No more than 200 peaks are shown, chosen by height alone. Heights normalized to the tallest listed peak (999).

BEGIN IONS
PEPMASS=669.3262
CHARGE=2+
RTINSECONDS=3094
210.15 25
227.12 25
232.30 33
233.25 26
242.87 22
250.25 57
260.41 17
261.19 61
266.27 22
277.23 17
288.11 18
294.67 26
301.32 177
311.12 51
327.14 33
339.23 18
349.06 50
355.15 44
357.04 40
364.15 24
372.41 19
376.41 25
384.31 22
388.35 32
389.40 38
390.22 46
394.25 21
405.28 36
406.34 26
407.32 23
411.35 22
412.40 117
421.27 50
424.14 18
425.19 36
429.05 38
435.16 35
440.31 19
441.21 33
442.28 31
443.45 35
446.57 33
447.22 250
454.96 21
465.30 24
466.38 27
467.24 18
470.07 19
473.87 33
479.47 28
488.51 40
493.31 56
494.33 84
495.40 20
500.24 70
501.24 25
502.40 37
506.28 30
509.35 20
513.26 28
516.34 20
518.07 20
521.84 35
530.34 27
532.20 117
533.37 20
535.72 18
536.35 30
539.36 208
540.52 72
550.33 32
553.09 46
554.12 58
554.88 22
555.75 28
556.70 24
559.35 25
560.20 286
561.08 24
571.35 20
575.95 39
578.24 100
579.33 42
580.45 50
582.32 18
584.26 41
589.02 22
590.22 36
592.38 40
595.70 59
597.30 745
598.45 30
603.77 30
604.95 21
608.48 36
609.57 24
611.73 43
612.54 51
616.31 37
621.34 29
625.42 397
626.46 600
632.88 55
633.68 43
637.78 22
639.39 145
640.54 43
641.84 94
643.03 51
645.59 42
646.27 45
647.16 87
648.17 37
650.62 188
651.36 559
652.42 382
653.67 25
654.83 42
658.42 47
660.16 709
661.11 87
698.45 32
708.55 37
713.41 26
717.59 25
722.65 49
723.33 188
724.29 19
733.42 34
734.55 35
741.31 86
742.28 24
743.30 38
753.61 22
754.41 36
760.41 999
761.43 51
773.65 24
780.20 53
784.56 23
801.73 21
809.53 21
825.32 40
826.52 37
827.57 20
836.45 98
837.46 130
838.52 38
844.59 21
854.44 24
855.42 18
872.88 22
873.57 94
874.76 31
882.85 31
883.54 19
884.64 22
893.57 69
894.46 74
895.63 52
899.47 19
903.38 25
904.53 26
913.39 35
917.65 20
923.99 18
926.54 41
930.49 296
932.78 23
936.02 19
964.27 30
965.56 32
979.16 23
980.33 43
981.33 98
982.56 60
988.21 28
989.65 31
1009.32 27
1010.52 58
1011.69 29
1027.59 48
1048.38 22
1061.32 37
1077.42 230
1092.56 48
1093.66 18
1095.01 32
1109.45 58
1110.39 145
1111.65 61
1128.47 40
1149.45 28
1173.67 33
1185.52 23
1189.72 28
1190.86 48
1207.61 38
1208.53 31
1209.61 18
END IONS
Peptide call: EMFGLYGQTTGK[Label:13C(6)] (confident, 99%)
Mods: a heavy SILAC label on K12
Theoretical neutral mass: 1336.6429 Da
Explained intensity: 36%
Backbone bonds with an ion: 9 of 11
Source protein: Small COPII coat GTPase SAR1B (Sar1b, Q9CQC9)
Protein positions: 149-160
Taxon: Mus musculus
Neutral mass: 1336.638 Da
Order taken from the database: E1-M2, G7-Q8
Fragment annotation:
y7	760.41
y6	597.30
precursor-H2O^2+	660.16
y9	930.49
b5-H2O	560.20
b4-H2O	447.22
y10	1077.42
y10^2+	539.36
b6-H2O	723.33
b10-H2O	1110.39
y4	412.40
b5	578.24
y8	873.57
b6	741.31
y7 isotope	761.43
y3	311.12
b10	1128.47
y8 isotope	874.76
y6 isotope	598.45
y2	210.15
b5-H2O isotope	561.08
b11	1185.52
b6-H2O isotope	724.29

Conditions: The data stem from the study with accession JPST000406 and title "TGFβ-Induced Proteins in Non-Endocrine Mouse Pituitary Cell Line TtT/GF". The sample analysed here came from Mus musculus. The sample: strain: TtT/GF; material: cultured cells; silac mix: vehicle (light) and TGFβ (heavy); fraction: fraction 11. Peptides were produced with trypsin as the protease. Spectra were acquired on LTQ Orbitrap. The fragment scans are low resolution (about ±0.5 m/z).